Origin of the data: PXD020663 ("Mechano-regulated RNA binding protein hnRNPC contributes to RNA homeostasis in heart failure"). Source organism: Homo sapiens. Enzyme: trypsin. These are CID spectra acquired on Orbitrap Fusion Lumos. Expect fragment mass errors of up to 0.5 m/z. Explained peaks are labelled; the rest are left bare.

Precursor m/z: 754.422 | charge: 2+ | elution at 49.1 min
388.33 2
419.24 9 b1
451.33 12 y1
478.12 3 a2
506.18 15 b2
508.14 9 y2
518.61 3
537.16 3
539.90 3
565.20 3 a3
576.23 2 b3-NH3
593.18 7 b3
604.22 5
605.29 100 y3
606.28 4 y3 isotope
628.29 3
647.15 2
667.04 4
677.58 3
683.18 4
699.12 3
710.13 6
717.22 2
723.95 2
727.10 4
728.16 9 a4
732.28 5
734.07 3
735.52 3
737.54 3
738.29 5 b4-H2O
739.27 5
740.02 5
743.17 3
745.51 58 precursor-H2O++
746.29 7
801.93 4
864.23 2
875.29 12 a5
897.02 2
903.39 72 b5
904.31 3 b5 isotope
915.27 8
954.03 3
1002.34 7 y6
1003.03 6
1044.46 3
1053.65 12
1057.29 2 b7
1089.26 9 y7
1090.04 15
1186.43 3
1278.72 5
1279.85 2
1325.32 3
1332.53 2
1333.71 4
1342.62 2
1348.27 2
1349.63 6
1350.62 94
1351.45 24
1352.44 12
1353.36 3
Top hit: [+304.2071]-NSSYFPGK[+304.2071] (95%)
Formula: C57[13C]14H108N12[15N]4O19
Bond coverage: 6 of 7
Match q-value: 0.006
Source protein: Band 3 anion transport protein (SLC4A1, P02730)
Observed mass: 1506.829 Da
Stretches of unproven order: Y4-F5